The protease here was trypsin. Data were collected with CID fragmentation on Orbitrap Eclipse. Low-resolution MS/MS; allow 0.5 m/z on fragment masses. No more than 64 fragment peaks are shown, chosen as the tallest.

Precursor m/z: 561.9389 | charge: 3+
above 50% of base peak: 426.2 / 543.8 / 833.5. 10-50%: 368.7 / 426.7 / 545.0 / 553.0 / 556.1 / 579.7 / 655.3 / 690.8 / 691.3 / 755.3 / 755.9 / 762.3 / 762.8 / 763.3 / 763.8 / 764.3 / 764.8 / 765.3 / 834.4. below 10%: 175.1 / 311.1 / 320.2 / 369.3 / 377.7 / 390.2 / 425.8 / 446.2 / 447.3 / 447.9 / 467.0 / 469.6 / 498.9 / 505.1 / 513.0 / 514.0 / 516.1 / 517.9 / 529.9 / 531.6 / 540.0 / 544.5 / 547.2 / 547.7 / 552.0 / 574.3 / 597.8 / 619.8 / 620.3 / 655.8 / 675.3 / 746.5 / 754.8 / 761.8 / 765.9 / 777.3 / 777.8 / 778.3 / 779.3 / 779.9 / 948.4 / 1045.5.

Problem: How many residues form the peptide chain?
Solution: Its length is 12 residues.

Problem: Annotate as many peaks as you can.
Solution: y1 175.1 | y4 446.2 | y5 574.3 | y6 675.3 | y8 833.5 | y9 948.4 | b3^2+ 368.7 | b4^2+ 426.2 | b6^2+ 505.1 | b8^2+ 619.8 | b9^2+ 655.3 | b10^2+ 690.8 | b11^2+ 755.3

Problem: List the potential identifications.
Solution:
#1 (tmtpro)-C(cam)RDDSATQAAER (prob. 99%)

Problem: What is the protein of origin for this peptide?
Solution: Peptidase S33 tripeptidyl aminopeptidase-like C-terminal domain-containing protein (KY5_5291c, A0A291QF19), residues 170 to 181.

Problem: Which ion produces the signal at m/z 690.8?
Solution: m/z 690.8 is assigned as b10^2+, that is, the first 10 residues (CRDDSATQAA), charge 2+.

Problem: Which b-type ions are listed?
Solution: b3, b4, b6, b8, b9, b10 and b11.